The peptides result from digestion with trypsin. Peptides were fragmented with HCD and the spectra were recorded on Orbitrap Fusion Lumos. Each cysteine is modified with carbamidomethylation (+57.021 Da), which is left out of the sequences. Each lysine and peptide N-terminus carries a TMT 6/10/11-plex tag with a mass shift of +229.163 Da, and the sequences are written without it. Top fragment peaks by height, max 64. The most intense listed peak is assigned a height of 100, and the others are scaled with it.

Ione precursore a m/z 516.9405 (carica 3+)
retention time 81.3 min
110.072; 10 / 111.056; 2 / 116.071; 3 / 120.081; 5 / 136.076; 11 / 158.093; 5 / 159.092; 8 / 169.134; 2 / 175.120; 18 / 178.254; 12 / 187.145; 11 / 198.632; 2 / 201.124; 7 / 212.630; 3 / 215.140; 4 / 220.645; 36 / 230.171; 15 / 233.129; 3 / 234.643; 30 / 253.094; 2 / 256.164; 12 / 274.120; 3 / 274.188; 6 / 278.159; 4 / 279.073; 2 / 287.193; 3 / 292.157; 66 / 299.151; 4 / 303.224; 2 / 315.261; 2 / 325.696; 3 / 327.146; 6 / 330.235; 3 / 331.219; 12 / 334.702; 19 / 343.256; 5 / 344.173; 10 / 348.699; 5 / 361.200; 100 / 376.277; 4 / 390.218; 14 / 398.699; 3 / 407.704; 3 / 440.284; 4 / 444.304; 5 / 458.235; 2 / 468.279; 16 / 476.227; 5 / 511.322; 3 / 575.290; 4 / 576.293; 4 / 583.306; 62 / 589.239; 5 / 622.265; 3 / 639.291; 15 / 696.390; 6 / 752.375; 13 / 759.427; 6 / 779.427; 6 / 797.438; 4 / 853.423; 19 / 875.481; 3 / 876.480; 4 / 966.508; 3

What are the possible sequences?
THDITIYDWR (prob. 0.99)

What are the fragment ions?
175.120 -> y1, 361.200 -> y2, 476.227 -> y3, 639.291 -> y4, 752.375 -> y5, 853.423 -> y6, 966.508 -> y7, 331.219 -> b1, 468.279 -> b2, 234.643 -> b2^2+, 583.306 -> b3, 292.157 -> b3^2+, 696.390 -> b4, 348.699 -> b4^2+, 797.438 -> b5, 158.093 -> y1-NH3, 344.173 -> y2-NH3, 622.265 -> y4-NH3, 779.427 -> b5-H2O, 390.218 -> b5-H2O^2+, 303.224 -> a1, 440.284 -> a2, 187.145 -> int. IT-CO, 215.140 -> int. IT, 253.094 -> int. HD, 110.072 -> imm. H, 136.076 -> imm. Y, 159.092 -> imm. W, 230.171 -> tag ion